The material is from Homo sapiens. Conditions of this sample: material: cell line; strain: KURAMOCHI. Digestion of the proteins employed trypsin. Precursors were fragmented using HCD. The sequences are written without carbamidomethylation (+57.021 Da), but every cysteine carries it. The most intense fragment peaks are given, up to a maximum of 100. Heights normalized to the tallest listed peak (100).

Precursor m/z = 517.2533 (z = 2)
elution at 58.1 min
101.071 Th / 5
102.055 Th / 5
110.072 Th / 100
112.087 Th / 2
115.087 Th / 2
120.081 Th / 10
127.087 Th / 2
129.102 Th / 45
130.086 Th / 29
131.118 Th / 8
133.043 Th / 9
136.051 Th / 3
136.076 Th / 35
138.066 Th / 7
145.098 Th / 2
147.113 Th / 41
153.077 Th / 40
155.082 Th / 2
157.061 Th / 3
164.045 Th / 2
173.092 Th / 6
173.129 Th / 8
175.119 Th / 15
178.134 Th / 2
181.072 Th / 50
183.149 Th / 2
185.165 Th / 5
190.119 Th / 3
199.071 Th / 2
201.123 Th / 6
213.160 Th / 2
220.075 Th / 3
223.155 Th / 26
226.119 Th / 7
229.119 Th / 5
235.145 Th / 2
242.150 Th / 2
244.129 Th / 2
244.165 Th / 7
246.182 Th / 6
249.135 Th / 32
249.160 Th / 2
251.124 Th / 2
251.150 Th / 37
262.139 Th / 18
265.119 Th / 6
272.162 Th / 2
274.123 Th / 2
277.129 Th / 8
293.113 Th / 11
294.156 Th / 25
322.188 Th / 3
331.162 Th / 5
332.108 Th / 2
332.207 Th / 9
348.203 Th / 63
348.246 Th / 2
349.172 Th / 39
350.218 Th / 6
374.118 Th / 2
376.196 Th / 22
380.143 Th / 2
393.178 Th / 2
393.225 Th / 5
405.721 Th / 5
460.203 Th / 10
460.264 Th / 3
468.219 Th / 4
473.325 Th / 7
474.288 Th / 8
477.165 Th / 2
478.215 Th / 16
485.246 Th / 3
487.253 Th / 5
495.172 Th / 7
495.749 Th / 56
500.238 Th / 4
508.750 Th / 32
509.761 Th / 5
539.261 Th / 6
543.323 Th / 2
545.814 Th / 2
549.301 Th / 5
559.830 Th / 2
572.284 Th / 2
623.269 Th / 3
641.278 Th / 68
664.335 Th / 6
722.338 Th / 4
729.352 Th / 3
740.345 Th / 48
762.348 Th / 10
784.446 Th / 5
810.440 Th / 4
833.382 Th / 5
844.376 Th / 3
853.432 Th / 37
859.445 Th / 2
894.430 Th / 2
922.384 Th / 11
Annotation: y1+ +K 147.113 | y2+ +D 262.139 | y3+ +S 349.172 | y4+ +E 478.215 | y5+ +Y 641.278 | y6+ +V 740.345 | y7+ +L 853.432 | b1+ +[Carbamyl]-H 181.072 | b2+ +L 294.156 | b3+ +V 393.225 | y1-H2O+ 129.102 | y1-NH3+ 130.086 | y2-H2O+ 244.129 | y3-H2O+ 331.162 | y4-H2O+ 460.203 | y5-H2O+ 623.269 | y6-H2O+ 722.338 | a1+ 153.077 | internal LV-CO 185.165 | internal LV 213.160 | internal YE-CO 265.119 | internal YE 293.113 | internal ESD 332.108 | internal YES 380.143 | internal YESD 495.172 | Imm-E 102.055 | Imm-H 110.072 | Imm-Y 136.076
Peptide: [Carbamyl]-HLVYESDK
Chance of being right: 0.99
Modifications: carbamylation on the N-terminus | Formula: C45H68N12O16 | Mass error: +4.3 ppm | Bond coverage: 7 of 7 | Species: Homo sapiens